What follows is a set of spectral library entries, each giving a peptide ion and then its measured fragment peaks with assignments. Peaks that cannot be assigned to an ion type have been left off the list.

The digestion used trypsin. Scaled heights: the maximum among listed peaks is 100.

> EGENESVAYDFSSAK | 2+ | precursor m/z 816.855
129.103 3 "y_1-H2O"
147.113 4 "y_1"
159.077 2 "a_2"
169.061 7 "b_2-H2O"
187.071 6 "b_2"
216.098 2 "internal EN-CO"
218.150 5 "y_2"
226.082 12 "internal EN-H2O"
244.093 15 "internal EN"
298.104 11 "b_3-H2O"
301.114 4 "internal GEN"
305.182 11 "y_3"
313.113 5 "internal NES-H2O"
316.114 5 "b_3"
331.126 1 "internal NES"
350.134 2 "internal AYD"
392.215 17 "y_4"
412.144 15 "b_4-H2O"
413.129 7 "b_4-NH3"
430.155 6 "b_4"
513.196 2 "internal YDFS"
539.282 20 "y_5"
541.189 27 "b_5-H2O"
559.197 8 "b_5"
628.220 7 "b_6-H2O"
629.209 1 "b_6-NH3"
646.233 2 "b_6"
654.310 23 "y_6"
727.290 4 "b_7-H2O"
728.281 3 "b_7-NH3"
745.300 3 "b_7"
888.410 100 "y_8"
987.479 37 "y_9"
1056.499 4 "y_10-H2O"
1074.510 61 "y_10"
1185.550 5 "y_11-H2O"
1203.553 15 "y_11"
1317.597 11 "y_12"
Probability: 99%

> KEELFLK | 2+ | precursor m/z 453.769
84.082 100 "K-NH3 immonium"
86.097 21 "L/I immonium"
101.108 2 "a_1"
120.081 12 "F immonium"
129.103 58 "y_1-H2O"
130.087 27 "y_1-NH3"
147.113 33 "y_1"
240.135 4 "b_2-H2O"
241.119 2 "b_2-NH3"
242.188 2 "y_2-H2O"
258.145 2 "b_2"
259.093 2 "internal EE"
260.197 12 "y_2"
370.161 5 "b_3-NH3"
372.178 6 "internal EEL"
390.203 2 "internal ELF"
407.266 5 "y_3"
445.255 22 "precursor-NH3 2+"
483.246 6 "b_4-NH3"
500.273 2 "b_4"
520.353 3 "y_4"
649.389 2 "y_5"
Probability: 99%

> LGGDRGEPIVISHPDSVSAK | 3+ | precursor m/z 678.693
147.114 11 "y_1"
305.184 6 "y_3"
420.716 7 "y_8 2+"
491.286 24 "y_5"
606.307 7 "y_6"
685.336 11 "b_7"
703.365 100 "y_7"
895.466 32 "b_9"
927.454 13 "y_9"
994.537 34 "b_10"
1107.626 11 "b_11"
1176.656 9 "b_12-H2O"
1177.647 10 "b_12-NH3"
1194.657 23 "b_12"
Probability: 99%